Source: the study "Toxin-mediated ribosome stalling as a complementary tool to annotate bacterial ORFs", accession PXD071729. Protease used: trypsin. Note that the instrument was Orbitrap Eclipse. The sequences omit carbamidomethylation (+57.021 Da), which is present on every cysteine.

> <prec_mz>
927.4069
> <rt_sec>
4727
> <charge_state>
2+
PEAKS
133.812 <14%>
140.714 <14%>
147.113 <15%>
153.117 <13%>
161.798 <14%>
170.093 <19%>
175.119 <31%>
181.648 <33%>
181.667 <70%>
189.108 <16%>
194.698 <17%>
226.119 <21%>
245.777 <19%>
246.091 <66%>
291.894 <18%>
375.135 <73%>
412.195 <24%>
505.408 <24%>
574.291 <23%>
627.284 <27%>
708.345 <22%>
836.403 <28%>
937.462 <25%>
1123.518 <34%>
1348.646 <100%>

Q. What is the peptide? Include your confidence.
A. NMEMPQWTQGNYQAR
ID confidence: 99%

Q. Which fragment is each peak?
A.
mz,ion
1348.646,y11
375.135,b3
246.091,b2
1123.518,y9
175.119,y1
836.403,y7
937.462,y8
708.345,y6
226.119,int PQ

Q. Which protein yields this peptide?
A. Encapsulin nanocompartment protein Rv1762c (Rv1762c, O06797), residues 184 to 198.

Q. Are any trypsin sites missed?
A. No missed cleavages.